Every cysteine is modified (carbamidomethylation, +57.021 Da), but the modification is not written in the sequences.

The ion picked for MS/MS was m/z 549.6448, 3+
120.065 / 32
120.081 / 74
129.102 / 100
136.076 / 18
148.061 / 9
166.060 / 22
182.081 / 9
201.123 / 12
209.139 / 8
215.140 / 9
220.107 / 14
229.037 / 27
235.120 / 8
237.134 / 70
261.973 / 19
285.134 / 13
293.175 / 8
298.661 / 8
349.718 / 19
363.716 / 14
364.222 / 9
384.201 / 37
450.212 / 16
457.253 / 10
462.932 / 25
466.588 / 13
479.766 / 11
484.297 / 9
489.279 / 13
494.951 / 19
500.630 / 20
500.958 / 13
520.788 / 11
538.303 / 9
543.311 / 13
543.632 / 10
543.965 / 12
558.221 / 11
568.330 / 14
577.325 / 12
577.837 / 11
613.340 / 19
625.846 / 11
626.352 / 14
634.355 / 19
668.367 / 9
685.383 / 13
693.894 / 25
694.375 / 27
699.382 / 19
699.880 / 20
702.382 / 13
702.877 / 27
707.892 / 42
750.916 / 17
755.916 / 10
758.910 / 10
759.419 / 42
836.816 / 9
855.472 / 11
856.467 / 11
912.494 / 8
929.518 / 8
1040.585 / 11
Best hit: KRAQELEGKLNFLT
Probability correct: 99%
Mods: none; Formula: C73H123N21O22; Monoisotopic mass: 1645.9152 Da; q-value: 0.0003; Protein match: Apolipoprotein L2 (APOL2, Q9BQE5); Protein positions: 312-325; Species: Homo sapiens; Observed mass: 1645.913 Da; Residues whose order the peaks leave open: K1-Q4, L10-N11
Fragment ions:
- y1, 120.07
- imm. F, 120.08
- y2-H2O, 215.14
- b5-NH3 2+, 298.66
- b6 2+, 363.72
- b4, 484.30
- b9 2+, 520.79
- precursor-H2O 3+, 543.63
- precursor-NH3 3+, 543.97
- b10-H2O 2+, 568.33
- b5, 613.34
- b11-NH3 2+, 625.85
- b11-NH3 2+ iso1, 626.35
- b11 2+, 634.36
- b12-NH3 2+, 699.38
- b12-NH3 2+ iso1, 699.88
- b12 2+, 707.89
- y13-H2O 2+, 750.92
- b13-NH3 2+, 755.92
- b7, 855.47
- b8, 912.49
- b9, 1040.59

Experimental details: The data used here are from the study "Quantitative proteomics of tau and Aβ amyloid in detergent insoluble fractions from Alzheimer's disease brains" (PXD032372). The sample was sourced from Homo sapiens. Sample details: material: frontal cortex; clinical group: Alzheimer's disease. The digesting enzyme was Lys-N. Spectra from Orbitrap Eclipse, fragmentation method HCD.